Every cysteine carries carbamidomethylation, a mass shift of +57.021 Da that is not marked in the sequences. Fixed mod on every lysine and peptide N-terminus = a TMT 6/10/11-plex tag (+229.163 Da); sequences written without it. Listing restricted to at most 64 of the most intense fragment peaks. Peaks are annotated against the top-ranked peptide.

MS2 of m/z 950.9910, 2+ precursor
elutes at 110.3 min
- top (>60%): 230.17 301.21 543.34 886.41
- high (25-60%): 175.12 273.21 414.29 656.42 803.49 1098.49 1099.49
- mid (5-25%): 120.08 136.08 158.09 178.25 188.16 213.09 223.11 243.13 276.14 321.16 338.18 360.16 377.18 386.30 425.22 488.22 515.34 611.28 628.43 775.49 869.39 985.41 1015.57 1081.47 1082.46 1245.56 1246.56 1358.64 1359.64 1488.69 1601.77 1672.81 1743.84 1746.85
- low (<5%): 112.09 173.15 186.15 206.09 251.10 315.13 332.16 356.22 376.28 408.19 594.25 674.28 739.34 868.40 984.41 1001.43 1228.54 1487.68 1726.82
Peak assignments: 112.09 imm. R-NH3 | 120.08 imm. F | 136.08 imm. Y | 158.09 y1-NH3+ | 175.12 y1+ | 213.09 internal PD | 223.11 internal SY-CO | 230.17 intact tag | 243.13 internal LE | 251.10 internal SY | 273.21 a1+ | 276.14 internal FQ | 301.21 b1+ | 315.13 internal QGE | 321.16 y2-NH3+ | 338.18 y2+ | 356.22 internal LEL | 360.16 internal FPD | 386.30 a2+ | 408.19 y3-NH3+ | 414.29 b2+ | 425.22 y3+ | 488.22 internal PDFQ | 515.34 a3+ | 543.34 b3+ | 594.25 y5-NH3+ | 611.28 y5+ | 628.43 a4+ | 656.42 b4+ | 674.28 internal PDFQGE | 739.34 y6+ | 775.49 a5+ | 803.49 b5+ | 868.40 y7-H2O+ | 869.39 y7-NH3+ | 886.41 y7+ | 984.41 y8-NH3+ | 1001.43 y8+ | 1015.57 b7+ | 1081.47 y9-NH3+ | 1082.46 y9-NH3+ isotope | 1098.49 y9+ | 1099.49 y9+ isotope | 1228.54 y10-NH3+ | 1245.56 y10+ | 1358.64 y11+ | 1487.68 y12+
Peptide call: ALELFPDFQGESYR
Est. probability: 99%
Other candidates: nothing close
Calculated monoisotopic mass: 1899.9570 Da | Cleavages seen: 12 of 13 | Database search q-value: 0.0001 | From protein: Precorrin-6y C5,15-methyltransferase (Decarboxylating), CbiE subunit (Dhaf_1296, B8G234) | Location: 83-96 | Measured neutral mass: 1899.967 Da

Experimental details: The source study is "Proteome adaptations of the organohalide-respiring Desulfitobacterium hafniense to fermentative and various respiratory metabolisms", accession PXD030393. Derived from Desulfitobacterium hafniense DCB-2. Sample conditions: strain: DCB-2; material: cells; extract: OFF-Gel peptide fraction; fraction: 01. Proteins were subjected to digestion with trypsin. MS2 spectra: HCD, acquired on Orbitrap Fusion Lumos.